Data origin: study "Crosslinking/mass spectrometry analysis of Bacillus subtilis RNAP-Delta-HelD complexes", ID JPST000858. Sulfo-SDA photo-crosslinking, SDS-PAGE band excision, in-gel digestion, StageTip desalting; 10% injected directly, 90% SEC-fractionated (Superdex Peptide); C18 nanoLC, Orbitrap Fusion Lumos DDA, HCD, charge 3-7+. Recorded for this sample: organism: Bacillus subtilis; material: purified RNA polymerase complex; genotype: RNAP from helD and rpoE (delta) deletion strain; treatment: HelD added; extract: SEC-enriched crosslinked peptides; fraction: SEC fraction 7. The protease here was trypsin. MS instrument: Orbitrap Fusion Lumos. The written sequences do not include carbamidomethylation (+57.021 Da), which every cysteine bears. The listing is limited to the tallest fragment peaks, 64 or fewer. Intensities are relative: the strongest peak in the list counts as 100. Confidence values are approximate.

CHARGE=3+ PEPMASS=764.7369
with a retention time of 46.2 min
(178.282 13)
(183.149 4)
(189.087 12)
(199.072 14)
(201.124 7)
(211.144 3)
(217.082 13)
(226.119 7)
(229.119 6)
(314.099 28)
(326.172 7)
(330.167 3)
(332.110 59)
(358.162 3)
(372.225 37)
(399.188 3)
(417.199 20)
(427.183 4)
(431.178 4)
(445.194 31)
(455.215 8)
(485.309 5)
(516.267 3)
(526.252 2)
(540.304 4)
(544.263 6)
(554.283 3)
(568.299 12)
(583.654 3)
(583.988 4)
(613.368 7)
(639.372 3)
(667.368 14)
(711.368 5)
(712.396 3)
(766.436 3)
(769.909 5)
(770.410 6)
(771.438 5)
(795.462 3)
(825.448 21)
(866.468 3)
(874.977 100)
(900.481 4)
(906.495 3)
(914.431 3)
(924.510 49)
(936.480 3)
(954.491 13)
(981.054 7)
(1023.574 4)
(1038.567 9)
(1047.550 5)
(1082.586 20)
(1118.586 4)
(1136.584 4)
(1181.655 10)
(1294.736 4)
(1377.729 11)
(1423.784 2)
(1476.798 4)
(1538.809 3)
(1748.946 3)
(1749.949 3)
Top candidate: DTDIVPIDELVKEPDQLPQK, probability 0.99
Modified residues: none
Molecular formula: C101H166N24O36
Calculated mass: 2291.1897 Da
Precursor error: -0.3 ppm
Bonds covered: 14 of 19
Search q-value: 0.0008
Precursor neutral mass: 2291.189 Da
Peak identities: 874.98: y15 2+, 332.11: b3, 924.51: y16 2+, 372.23: y3, 445.19: b4, 314.10: b3-H2O, 825.45: y7, 417.20: a4, 1082.59: y9, 667.37: PIDELV internal, 199.07: b2-H2O, 954.49: y8, 217.08: b2, 568.30: PIDEL internal, 189.09: a2, 1181.66: y10, 1038.57: y18 2+, 455.22: PIDE internal, 201.12: DI-CO internal, 613.37: y5, 326.17: PID internal, 226.12: PQ internal, 981.05: y17 2+, 229.12: DI internal, 544.26: b5, 770.41: y13 2+ M+1, 769.91: y13 2+, 711.37: y6-NH3, 485.31: y4, 427.18: b4-H2O, 1294.74: y11, 183.15: PI-CO internal, 358.16: IDE internal, 1538.81: y13, 1749.95: y15 M+1, 936.48: y8-H2O, 516.27: a5, 1748.95: y15, 712.40: y12 2+, 330.17: TDI internal, 211.14: PI internal, 866.47: y15-NH3 2+, 1423.78: y12, 526.25: b5-H2O